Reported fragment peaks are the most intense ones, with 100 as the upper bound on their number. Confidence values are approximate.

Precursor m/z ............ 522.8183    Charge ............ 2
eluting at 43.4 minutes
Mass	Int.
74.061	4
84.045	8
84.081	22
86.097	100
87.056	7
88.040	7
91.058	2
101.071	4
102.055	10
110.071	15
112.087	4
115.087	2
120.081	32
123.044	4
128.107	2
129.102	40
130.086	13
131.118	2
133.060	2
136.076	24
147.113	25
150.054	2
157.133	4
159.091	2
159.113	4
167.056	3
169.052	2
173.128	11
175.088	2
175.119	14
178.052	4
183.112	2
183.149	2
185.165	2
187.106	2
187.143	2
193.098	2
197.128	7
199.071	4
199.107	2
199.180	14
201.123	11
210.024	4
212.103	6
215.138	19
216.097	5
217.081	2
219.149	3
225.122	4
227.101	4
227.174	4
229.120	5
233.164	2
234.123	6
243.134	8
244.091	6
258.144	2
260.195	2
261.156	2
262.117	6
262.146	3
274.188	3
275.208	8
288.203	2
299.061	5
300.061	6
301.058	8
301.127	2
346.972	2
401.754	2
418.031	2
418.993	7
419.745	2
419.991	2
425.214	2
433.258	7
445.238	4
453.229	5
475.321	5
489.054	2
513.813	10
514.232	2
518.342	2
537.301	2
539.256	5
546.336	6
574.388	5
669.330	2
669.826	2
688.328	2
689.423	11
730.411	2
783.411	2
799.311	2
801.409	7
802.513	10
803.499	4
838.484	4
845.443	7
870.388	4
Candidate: ELLDVSLKK (0.99)
Elemental formula: C47H85N11O15 | Cleavages seen: 6 of 8 | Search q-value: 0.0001
Peak annotations: 84.045 is immonium E-H2O; 84.081 is immonium K-NH3; 86.097 is immonium L/I; 88.040 is immonium D; 102.055 is a1; 129.102 is y1-H2O; 130.086 is y1-NH3; 147.113 is y1; 215.138 is a2; 225.122 is b2-H2O; 243.134 is b2; 275.208 is y2; 401.754 is y7 2+; 453.229 is b4-H2O; 475.321 is y4; 513.813 is precursor-H2O 2+; 574.388 is y5; 689.423 is y6; 802.513 is y7

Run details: Derived from Nasonia vitripennis. Cleavage enzyme: trypsin. MS/MS acquired on Q Exactive HF.